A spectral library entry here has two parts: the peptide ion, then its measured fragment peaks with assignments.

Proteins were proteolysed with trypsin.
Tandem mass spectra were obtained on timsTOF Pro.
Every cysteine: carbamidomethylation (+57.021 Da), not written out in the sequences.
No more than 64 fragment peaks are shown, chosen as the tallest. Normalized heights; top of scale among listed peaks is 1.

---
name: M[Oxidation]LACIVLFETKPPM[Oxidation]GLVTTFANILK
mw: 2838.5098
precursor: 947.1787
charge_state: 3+
mzs: [233.134,261.124,314.150,332.160,373.196,443.227,464.194,473.240,488.249,492.191,513.246,514.269,557.319,562.315,577.279,597.924,605.277,607.276,613.347,619.337,640.352,676.353,704.344,706.353,718.410,724.410,753.429,789.444,791.433,817.428,823.469,823.976,837.460,861.429,907.523,917.466,921.182,927.463,964.494,967.495,1006.590,1014.559,1093.544,1222.177,1420.786,1453.836,1517.833,1663.822,1746.978,1876.017,2023.083,2072.161,2136.169,2171.239,2235.242,2348.321,2508.351,2515.402,2579.395,2692.463,2775.514,2821.476,2839.506,2842.310]
intensities: [0.03,0.08,0.03,0.15,0.03,0.03,0.03,0.03,0.04,0.15,0.05,0.06,0.03,0.03,0.11,0.03,0.18,0.08,0.04,0.05,0.04,0.06,0.20,0.05,0.04,0.03,0.03,0.03,0.02,0.16,0.06,0.07,0.03,0.03,0.04,0.05,0.03,0.03,0.03,0.04,0.06,0.03,0.08,0.04,0.08,0.14,0.47,0.05,0.19,0.24,0.54,0.07,0.77,0.06,0.77,0.33,0.47,0.08,0.28,0.06,0.22,0.15,1.00,0.05]
ion: ["a2","b2","b3-H2O","b3",null,null,"a4",null,null,"b4",null,"PM[Oxidation]GLV internal",null,null,"a5",null,"b5",null,null,null,null,"a6","b6",null,null,null,"b7-CH4SO","y7-NH3",null,"b7","y15^2","y15^2 13C",null,null,"y8","b16^2",null,null,"b8",null,"y9",null,"b9",null,"y13","y14-CH4SO","y14","b14","y16","y17","y18","y19-CH4SO","y19","y20-CH4SO","y20","y21","y22","y23-CH4SO","y23","y24",null,null,"p",null]
Posterior probability: 99%